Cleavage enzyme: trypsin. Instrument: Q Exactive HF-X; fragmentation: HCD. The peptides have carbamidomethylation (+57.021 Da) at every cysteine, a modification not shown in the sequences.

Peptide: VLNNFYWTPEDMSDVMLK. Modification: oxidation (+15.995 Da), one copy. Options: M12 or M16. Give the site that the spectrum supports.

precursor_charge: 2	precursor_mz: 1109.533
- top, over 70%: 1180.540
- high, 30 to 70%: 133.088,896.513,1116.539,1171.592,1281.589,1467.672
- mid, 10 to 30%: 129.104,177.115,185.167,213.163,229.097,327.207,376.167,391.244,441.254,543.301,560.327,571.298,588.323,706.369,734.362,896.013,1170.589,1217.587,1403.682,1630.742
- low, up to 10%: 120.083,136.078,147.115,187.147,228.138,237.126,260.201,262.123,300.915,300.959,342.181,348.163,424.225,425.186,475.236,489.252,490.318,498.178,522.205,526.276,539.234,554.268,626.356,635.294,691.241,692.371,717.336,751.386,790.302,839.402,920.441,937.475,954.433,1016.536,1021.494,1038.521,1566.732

The modification resides on M12; written in full, VLNNFYWTPEDM[+15.9949]SDVMLK. It is M12, and not M16, that fits y3 at 391.244, y4 at 490.318 and y6 at 692.371.

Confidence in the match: very high, 99%
Assigned peaks: y10 (1180.540); y11 (1281.589); y10-CH4SO (1116.539); y12 (1467.672); NNF internal (376.167); b5 (588.323); y13 (1630.742); y11-CH4SO (1217.587); NN internal (229.097); b5-NH3 (571.298); b6-NH3 (734.362); a2 (185.167); b4 (441.254); a5 (560.327); b2 (213.163); y3 (391.244); b3 (327.207); y1-H2O (129.104); b6 (751.386); b7-NH3 (920.441); b8 (1038.521); y13-CH4SO (1566.732); y4 (490.318); y1 (147.115); NFY internal (425.186); y2 (260.201); NNFY internal (539.234); b8-NH3 (1021.494); imm. F (120.083); b7 (937.475); LNNF internal (489.252); LNN internal (342.181); LN internal (228.138); imm. Y (136.078); y8 (954.433); b4-NH3 (424.225); NF internal (262.123); y6 (692.371)